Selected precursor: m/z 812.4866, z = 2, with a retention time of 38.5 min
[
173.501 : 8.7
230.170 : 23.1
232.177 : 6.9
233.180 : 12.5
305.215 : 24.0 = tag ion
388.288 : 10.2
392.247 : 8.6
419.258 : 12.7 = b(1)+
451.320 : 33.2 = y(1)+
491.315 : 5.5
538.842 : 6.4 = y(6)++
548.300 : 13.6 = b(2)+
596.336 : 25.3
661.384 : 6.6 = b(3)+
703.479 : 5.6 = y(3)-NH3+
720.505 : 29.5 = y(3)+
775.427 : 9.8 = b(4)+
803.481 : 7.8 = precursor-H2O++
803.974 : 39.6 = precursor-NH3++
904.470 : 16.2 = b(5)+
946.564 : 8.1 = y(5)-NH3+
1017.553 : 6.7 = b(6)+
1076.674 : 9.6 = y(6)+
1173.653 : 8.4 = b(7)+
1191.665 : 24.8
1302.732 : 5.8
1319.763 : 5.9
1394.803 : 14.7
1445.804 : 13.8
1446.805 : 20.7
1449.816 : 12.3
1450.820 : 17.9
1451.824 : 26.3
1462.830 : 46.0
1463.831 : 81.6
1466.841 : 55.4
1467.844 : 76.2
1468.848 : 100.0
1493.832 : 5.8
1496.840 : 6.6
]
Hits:
- (tmtpro)-NELNELRK(tmtpro) - 0.99
Formula: C58[13C]14H124N16[15N]4O21 | Monoisotopic mass: 1622.9601 Da | Source protein: Unconventional myosin-Va (Myo5a, Q9QYF3) | Position in protein: 1220-1227 | Organism: Rattus norvegicus

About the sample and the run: Source organism: Rattus norvegicus. Protease: trypsin. Spectra were acquired by HCD fragmentation; the instrument was Orbitrap Fusion.